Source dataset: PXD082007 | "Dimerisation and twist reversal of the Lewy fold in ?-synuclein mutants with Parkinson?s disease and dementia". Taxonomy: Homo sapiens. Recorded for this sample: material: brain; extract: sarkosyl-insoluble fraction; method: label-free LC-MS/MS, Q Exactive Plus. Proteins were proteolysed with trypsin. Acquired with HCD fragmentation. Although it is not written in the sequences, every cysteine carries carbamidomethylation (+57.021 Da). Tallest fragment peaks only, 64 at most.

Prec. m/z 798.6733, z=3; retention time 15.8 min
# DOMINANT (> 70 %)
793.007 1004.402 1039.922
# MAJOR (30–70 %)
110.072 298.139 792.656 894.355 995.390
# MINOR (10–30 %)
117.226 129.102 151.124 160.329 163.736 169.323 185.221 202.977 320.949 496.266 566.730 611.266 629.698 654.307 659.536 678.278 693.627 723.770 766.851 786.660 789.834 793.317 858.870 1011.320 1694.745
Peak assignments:
678.28,y_6
793.32,y_7
894.36,y_8
995.39,y_9
566.73,y_10²⁺
1004.40,y_18²⁺
1039.92,y_19²⁺
858.87,b_16²⁺
129.10,y_1-H2O
298.14,b_3-H2O
792.66,p-H2O³⁺
110.07,immonium H
Best candidate: DSIASNCRSSPSHTTN(deam)GCQGEK
Match confidence: probable, 90%
Not ruled out: -
Molecular formula: C91H148N32O40S2
Calculated mass: 2392.9972 Da
Matched intensity: 48%
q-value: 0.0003
Measured neutral mass: 2392.998 Da
Order not fixed by the main ion series: D1-I3, S5-S12, G17-K22